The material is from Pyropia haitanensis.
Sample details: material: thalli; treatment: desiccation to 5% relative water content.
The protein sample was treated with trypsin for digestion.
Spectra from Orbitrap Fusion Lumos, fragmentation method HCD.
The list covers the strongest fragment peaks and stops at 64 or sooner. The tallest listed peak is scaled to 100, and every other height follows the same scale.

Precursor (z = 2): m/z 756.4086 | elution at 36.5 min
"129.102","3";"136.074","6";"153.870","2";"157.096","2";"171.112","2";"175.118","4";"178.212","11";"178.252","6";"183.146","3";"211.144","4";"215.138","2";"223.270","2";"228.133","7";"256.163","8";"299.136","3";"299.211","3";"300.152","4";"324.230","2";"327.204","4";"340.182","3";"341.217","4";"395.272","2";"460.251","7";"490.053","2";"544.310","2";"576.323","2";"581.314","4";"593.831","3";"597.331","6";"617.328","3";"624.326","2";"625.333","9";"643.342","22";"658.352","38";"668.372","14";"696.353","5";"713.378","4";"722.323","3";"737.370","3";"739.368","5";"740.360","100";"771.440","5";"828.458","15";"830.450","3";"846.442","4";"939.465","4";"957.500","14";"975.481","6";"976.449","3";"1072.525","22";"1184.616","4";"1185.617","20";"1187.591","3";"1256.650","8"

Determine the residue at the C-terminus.
R = arginine.

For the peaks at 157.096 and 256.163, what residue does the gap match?
Observed difference: 99.067. Matching residue: valine (V). Residue mass: 99.068.

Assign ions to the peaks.
y1 175.12
y4 460.25
y6 658.35
y7 771.44
y8 828.46
y9 957.50
y10 1072.53
y11 1185.62
y12 1256.65
b2 157.10
b3 256.16
b4 327.20
a2 129.10
internal GVA 228.13
internal GVAL 341.22

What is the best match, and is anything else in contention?
VGVALDEGLPTPTSR
Probability correct: 0.99

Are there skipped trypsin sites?
Missed sites: 0.

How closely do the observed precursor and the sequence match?
The calculated m/z is 756.4068, so the error is +2.3 ppm.

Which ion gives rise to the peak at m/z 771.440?
The peak at m/z 771.440 is assigned to y7, which represents the last 7 residues (LPTPTSR), charge 1+.

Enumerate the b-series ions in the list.
b2, b3 and b4.